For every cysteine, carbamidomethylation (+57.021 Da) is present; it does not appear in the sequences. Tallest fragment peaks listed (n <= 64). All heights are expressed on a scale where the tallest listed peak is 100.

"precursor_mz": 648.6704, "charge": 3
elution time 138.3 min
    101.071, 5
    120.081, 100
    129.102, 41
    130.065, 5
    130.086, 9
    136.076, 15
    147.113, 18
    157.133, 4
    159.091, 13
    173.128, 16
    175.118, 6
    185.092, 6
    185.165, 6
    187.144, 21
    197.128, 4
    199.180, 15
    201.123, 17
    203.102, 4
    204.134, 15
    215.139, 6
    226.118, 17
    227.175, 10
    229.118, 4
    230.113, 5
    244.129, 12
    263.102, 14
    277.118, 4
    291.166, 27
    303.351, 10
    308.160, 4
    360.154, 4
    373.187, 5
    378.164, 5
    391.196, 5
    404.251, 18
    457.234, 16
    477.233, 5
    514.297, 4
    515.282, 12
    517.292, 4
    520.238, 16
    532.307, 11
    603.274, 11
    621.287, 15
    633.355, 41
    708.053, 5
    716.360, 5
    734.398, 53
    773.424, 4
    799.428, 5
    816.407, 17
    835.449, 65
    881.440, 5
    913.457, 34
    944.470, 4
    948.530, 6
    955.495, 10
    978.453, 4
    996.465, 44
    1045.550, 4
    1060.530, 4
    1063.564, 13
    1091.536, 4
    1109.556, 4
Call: EKFDTLFDLTTTQLSGK
Confidence: confident
PTMs: none
Elemental formula: C87H138N20O30
Calculated monoisotopic mass: 1942.9888 Da
Error: +0.3 ppm
Intensity explained: 74%
Order taken from the database: E1-D4, L6-F7
Ion assignments: 147.113 (y1), 204.134 (y2), 291.166 (y3), 404.251 (y4), 532.307 (y5), 633.355 (y6), 734.398 (y7), 835.449 (y8), 948.530 (y9), 1063.564 (y10), 520.238 (b4), 621.287 (b5), 881.440 (b7), 996.465 (b8), 1109.556 (b9), 129.102 (y1-H2O), 130.086 (y1-NH3), 514.297 (y5-H2O), 515.282 (y5-NH3), 1045.550 (y10-H2O), 603.274 (b5-H2O), 716.360 (b6-H2O), 978.453 (b8-H2O), 1091.536 (b9-H2O), 173.128 (internal LS-CO), 185.092 (internal TT-H2O), 187.144 (internal TL-CO), 197.128 (internal TL-H2O), 201.123 (internal LS), 203.102 (internal TT), 215.139 (internal TL), 229.118 (internal DL), 230.113 (internal TQ), 263.102 (internal FD), 391.196 (internal KFD), 477.233 (internal FDTL), 101.071 (immonium Q), 120.081 (immonium F)

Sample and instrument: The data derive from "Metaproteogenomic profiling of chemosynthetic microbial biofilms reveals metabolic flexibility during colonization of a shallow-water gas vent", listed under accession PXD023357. The sample: organism: microbial mat metagenome (Epsilon- and Gammaproteobacteria); material: filamentous microbial biofilm; setting: shallow-water marine gas vent, about 3 m depth; extract: total protein, Laemmli buffer and urea, in-gel trypsin digest; method: label-free nanoLC-MS/MS, C18, Q Exactive HF, data-dependent acquisition. Protease used: trypsin.